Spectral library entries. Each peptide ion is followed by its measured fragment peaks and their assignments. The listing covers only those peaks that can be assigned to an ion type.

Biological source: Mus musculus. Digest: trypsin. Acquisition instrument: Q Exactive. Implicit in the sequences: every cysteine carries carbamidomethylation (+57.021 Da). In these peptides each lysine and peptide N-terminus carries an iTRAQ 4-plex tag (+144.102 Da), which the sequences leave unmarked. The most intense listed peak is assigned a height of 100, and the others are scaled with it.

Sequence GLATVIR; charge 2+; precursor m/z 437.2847
112.0870 | 5 imm. R-NH3
145.1090 | 9 whole tag
157.1090 | 3 y1-H2O
158.0930 | 20 y1-NH3
173.0920 | 2 int AT
173.1280 | 3 int TV-CO
174.1350 | 16 a1
175.1190 | 100 y1
185.1650 | 5 int VI-CO
201.1230 | 5 int TV
202.1300 | 29 b1
213.1600 | 4 int VI
254.1500 | 10 int ATV-H2O
268.1650 | 3 int LAT-H2O
271.1760 | 28 y2-NH3
272.1620 | 2 int ATV
286.1760 | 3 int LAT
287.2200 | 17 a2
288.2030 | 8 y2
315.2150 | 19 b2
358.2580 | 6 a3
370.2450 | 8 y3-NH3
385.2440 | 3 int LATV
386.2520 | 30 b3
387.2750 | 6 y3
428.2800 | 3 precursor-H2O++
459.3060 | 3 a4
469.2900 | 71 b4-H2O
487.3000 | 34 b4
488.3210 | 17 y4
541.3470 | 2 y5-H2O
558.3740 | 5 a5
559.3560 | 36 y5
568.3580 | 24 b5-H2O
586.3690 | 15 b5
672.4410 | 31 y6
Probability correct: 99%

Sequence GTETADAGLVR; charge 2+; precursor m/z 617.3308
145.1090 | 82 whole tag
158.0920 | 10 y1-NH3
174.1350 | 16 a1
175.1190 | 54 y1
202.1300 | 17 b1
242.1500 | 8 int AGL
244.0930 | 7 int DAG
257.1610 | 13 y2-NH3
258.1090 | 5 int ADA
274.1880 | 6 y2
275.1830 | 11 a2
303.1780 | 16 b2
357.1770 | 7 int DAGL
404.2260 | 11 a3
432.2210 | 23 b3
444.2920 | 7 y4
515.2640 | 13 b4-H2O
515.3300 | 100 y5
533.2680 | 10 b4
604.3070 | 9 b5
608.3230 | 10 precursor-H2O++
630.3570 | 9 y6
701.3230 | 5 b6-H2O
701.3950 | 13 y7
719.3340 | 33 b6
790.3710 | 7 b7
802.4420 | 30 y8
829.3830 | 6 b8-H2O
847.3920 | 30 b8
913.4760 | 4 y9-H2O
931.4860 | 13 y9
960.4740 | 5 b9
1032.5341 | 18 y10
Probability correct: 99%

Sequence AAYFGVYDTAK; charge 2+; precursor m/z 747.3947
120.0810 | 8 imm. F
136.0760 | 25 imm. Y
145.1080 | 37 whole tag
188.1500 | 20 a1
205.0970 | 4 int FG
216.1450 | 26 b1
259.1880 | 12 a2
287.1830 | 43 b2
291.2150 | 100 y1
311.1380 | 3 int YF
345.2250 | 12 y2-NH3
362.2520 | 33 y2
368.1590 | 5 int YFG
422.2520 | 54 a3
445.2880 | 5 y3-H2O
450.2470 | 43 b3
463.3000 | 58 y3
560.3150 | 6 y4-H2O
569.3200 | 11 a4
578.3280 | 22 y4
597.3170 | 9 b4
654.3370 | 27 b5
725.4090 | 5 a6
741.3910 | 27 y5
753.4010 | 5 b6
840.4580 | 6 y6
897.4800 | 19 y7
1044.5450 | 13 y8
1207.6030 | 5 y9
1278.6490 | 5 y10
Probability correct: 99%

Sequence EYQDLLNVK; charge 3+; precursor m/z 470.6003
136.0760 | 2 imm. Y
145.1080 | 6 whole tag
228.1340 | 3 int LN
244.0930 | 1 int QD
246.1570 | 4 a1
274.1520 | 13 b1
291.2150 | 49 y1
372.2730 | 2 y2-H2O
390.2830 | 20 y2
407.1570 | 1 int YQD
409.2220 | 1 a2
437.2150 | 13 b2
504.3270 | 33 y3
537.2800 | 4 a3
565.2740 | 16 b3
600.3840 | 5 y4-NH3
617.4110 | 9 y4
662.2910 | 2 b4-H2O
663.2760 | 3 b4-NH3
680.3010 | 100 b4
765.3910 | 4 a5
793.3850 | 15 b5
906.4720 | 1 b6
Probability correct: 99%

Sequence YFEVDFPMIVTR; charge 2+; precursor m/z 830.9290
102.0550 | 7 imm. E
104.0530 | 6 imm. M
112.0870 | 6 imm. R-NH3
120.0810 | 48 imm. F
136.0760 | 41 imm. Y
145.1080 | 52 whole tag
158.0920 | 13 y1-NH3
173.1280 | 5 int VT-CO
175.1190 | 54 y1
183.1120 | 5 int VT-H2O
201.1050 | 5 int PM-CO
201.1230 | 12 int VT
217.1340 | 6 int FP-CO
229.1000 | 20 int PM
229.1180 | 7 int EV
245.1280 | 8 int FP
259.1400 | 7 y2-NH3
263.1020 | 5 int DF
276.1660 | 11 y2
280.1790 | 12 a1
308.1730 | 33 b1
342.1840 | 21 int PMI
375.2340 | 6 y3
376.1670 | 7 int FPM
441.2530 | 10 int PMIV
455.2430 | 9 b2
489.2530 | 5 int FPMI
556.2870 | 11 a3
584.2840 | 34 b3
683.3530 | 8 b4
699.3840 | 5 y6-NH3
716.4120 | 34 y6
798.3790 | 22 b5
846.4610 | 9 y7-NH3
863.4800 | 100 y7
945.4400 | 10 b6
978.5070 | 23 y8
1077.5770 | 19 y9
1206.6169 | 17 y10
1353.6870 | 22 y11
Probability correct: 99%

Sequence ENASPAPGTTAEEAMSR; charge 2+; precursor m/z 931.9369
112.0870 | 4 imm. R-NH3
141.1020 | 6 int PA-CO
145.1090 | 28 whole tag
155.0810 | 8 int PG
157.0970 | 4 int SP-CO
158.0920 | 10 y1-NH3
169.0970 | 7 int PA
173.0920 | 3 int TA
175.1190 | 45 y1
185.0920 | 7 int SP
201.0870 | 6 int AE
238.1180 | 18 int ASP-H2O
245.1240 | 16 y2-NH3
246.1560 | 47 a1
256.1290 | 21 int ASP
262.1510 | 10 y2
274.1520 | 71 b1
302.1330 | 4 int TAE
323.1710 | 3 int PAPG
330.1290 | 9 int AEE
357.1770 | 8 int PGTT
360.2000 | 13 a2
371.1680 | 10 b2-NH3
376.1640 | 7 y3-NH3
388.1950 | 100 b2
393.1910 | 11 y3
428.2160 | 8 int PGTTA
431.2370 | 65 a3
441.2210 | 4 b3-H2O
459.2320 | 98 b3
464.2280 | 48 y4
518.2690 | 36 a4
528.2530 | 80 b4-H2O
546.2640 | 60 b4
557.2550 | 18 int PGTTAE
575.2600 | 7 y11++
576.2430 | 4 y5-NH3
593.2710 | 30 y5
625.3080 | 7 b5-H2O
643.3200 | 8 b5
686.3610 | 4 a6
714.3550 | 18 b6
722.3160 | 13 y6
793.3490 | 12 y7
894.4010 | 11 y8
995.4480 | 9 y9
1052.4680 | 15 y10
1131.5070 | 10 y11-H2O
1132.5000 | 12 y11-NH3
1149.5190 | 71 y11
1220.5540 | 15 y12
1299.6010 | 10 y13-H2O
1300.6010 | 10 y13-H2O 13C
1317.6090 | 85 y13
1404.6410 | 17 y14
1475.6790 | 7 y15
1572.6960 | 4 y16-NH3
1589.7159 | 9 y16
Probability correct: 99%